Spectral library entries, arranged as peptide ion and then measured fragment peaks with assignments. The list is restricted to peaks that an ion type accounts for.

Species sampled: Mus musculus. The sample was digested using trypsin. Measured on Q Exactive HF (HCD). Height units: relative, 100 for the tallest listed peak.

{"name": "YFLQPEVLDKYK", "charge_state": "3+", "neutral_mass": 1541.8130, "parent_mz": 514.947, "mzs": [991.548,765.453,666.382,553.300,438.272,342.203,326.171,311.139,310.176,283.144,147.113,136.076,130.087,129.103,120.081], "intensities": [17,10,11,8,10,6,12,18,11,43,32,95,23,50,100], "annotation": ["y8","y6","y5","y4","y3","int. EVL","int. PEV","b2","y2","a2","y1","imm(Y)","y1-NH3","y1-H2O","imm(F)"]}
Confidence: near certain

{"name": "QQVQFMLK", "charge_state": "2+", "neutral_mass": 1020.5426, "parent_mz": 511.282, "mzs": [765.433,744.350,649.337,613.310,538.306,466.241,407.175,391.237,375.203,339.167,338.182,260.197,242.186,240.098,239.114,147.113,130.087,129.103,120.081], "intensities": [13,10,14,22,13,21,12,12,12,16,9,31,7,38,19,53,46,100,73], "annotation": ["y6","b6-H2O","y5-NH3","b5-H2O","y4","b4-H2O","int. QFM","y3","int. VQF","b3-NH3","b3-H2O","y2","y2-H2O","b2-NH3","b2-H2O","y1","y1-NH3","y1-H2O","imm(F)"]}
Confidence: near certain

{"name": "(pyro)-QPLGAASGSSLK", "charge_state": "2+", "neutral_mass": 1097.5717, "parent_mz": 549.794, "mzs": [777.410,649.351,578.315,450.236,379.197,351.203,347.228,322.176,294.182,242.150,209.093,181.097,147.113,130.087,129.103], "intensities": [13,35,20,11,33,9,10,9,21,9,16,9,41,45,100], "annotation": ["y9","y7","y6","b5","b4","a4","y3","b3","a3","int. LGA","b2","a2","y1","y1-NH3","y1-H2O"]}
Confidence: near certain

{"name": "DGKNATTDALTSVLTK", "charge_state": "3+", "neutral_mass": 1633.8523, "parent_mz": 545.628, "mzs": [803.353,761.479,648.394,547.346,486.231,361.245,283.141,248.161,230.150,147.113,130.087,129.103], "intensities": [13,14,73,34,17,29,12,46,16,30,30,100], "annotation": ["b8","y7","y6","y5","b5","y3","b3-H2O","y2","y2-H2O","y1","y1-NH3","y1-H2O"]}
Confidence: near certain

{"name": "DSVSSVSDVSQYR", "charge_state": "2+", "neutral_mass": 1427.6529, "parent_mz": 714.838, "mzs": [1127.534,1109.517,1040.504,953.471,854.402,836.390,767.368,652.343,557.255,553.275,536.248,466.242,458.191,449.217,389.166,371.157,338.183,321.156,302.135,284.124,274.140,203.066,187.108,185.056,175.119,175.072,159.113,158.093,136.076], "intensities": [60,7,42,27,100,6,23,47,5,28,8,8,7,6,9,14,8,7,24,52,8,25,24,15,27,16,12,6,14], "annotation": ["y10","y10-H2O","y9","y8","y7","y7-H2O","y6","y5","b6-H2O","y4","y4-NH3","y3","b5-H2O","y3-NH3","b4","b4-H2O","y2","y2-NH3","b3","b3-H2O","a3","b2","int. SV","b2-H2O","y1","a2","int. SV-CO","y1-NH3","imm(Y)"]}
Confidence: near certain